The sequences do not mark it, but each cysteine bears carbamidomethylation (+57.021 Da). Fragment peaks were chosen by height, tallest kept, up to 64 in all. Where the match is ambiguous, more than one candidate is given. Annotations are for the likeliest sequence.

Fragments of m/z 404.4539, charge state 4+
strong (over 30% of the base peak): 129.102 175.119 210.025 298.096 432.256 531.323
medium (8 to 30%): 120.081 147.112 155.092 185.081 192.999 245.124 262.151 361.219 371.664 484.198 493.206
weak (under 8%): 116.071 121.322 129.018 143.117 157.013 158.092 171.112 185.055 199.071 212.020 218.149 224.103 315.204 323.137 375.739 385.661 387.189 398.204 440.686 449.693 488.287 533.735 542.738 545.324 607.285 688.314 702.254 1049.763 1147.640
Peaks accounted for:
y1	175.119
y2	262.151
y3	361.219
y4	432.256
y5	531.323
b2	298.096
b6²⁺	385.661
b7²⁺	449.693
b8²⁺	493.206
b9²⁺	542.738
y1-NH3	158.092
y2-NH3	245.124
b7-H2O²⁺	440.686
b8-H2O²⁺	484.198
b9-H2O²⁺	533.735
int(VA-CO)	143.117
int(VA)	171.112
int(PHTHQS)	688.314
Interpretation: HCPHTHQSVVAVSR
P(correct): 0.99
Molecular formula: C67H107N25O20S
Calculated monoisotopic mass: 1613.7845 Da
Precursor error: +1.2 ppm
Cleavages seen: 9 of 13
Stretches of unproven order: H1-C2, P3-H6

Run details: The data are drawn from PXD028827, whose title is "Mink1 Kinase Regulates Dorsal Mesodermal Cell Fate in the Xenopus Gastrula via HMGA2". The specimen is from Xenopus tropicalis. Recorded for this sample: material: whole embryo lysate, soluble fraction; genotype: wild type; treatment: uninjected control; time: stage 12. These spectra were measured on LTQ Orbitrap Elite.